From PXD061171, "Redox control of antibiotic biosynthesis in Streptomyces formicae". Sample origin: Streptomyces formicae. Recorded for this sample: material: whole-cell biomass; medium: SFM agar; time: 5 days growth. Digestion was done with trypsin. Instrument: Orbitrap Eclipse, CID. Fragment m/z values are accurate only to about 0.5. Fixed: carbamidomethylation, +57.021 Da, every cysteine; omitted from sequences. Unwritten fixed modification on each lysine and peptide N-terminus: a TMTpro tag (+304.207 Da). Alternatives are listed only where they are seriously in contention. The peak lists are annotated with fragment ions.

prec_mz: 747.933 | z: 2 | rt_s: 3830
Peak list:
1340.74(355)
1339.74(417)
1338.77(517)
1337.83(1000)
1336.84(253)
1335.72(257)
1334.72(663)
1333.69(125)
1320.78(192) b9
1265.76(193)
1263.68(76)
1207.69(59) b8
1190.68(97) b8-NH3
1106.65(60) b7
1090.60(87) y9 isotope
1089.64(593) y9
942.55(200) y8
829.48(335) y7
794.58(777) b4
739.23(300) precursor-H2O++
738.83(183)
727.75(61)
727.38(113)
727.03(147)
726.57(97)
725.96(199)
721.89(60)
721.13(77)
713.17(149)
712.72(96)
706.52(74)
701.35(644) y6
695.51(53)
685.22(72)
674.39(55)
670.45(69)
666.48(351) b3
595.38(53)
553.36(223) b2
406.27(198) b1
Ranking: {"TFIQPSQTIR": "99%"}
PTMs: only the fixed ones | Molecular formula: C61[13C]7H112N16[15N]2O19 | Monoisotopic mass: 1493.8527 Da | Matched intensity: 43% | Source protein: Amidophosphoribosyltransferase (purF, A0A291QBS5) | Precursor neutral mass: 1493.851 Da | Residues the ladder does not order: P5-Q7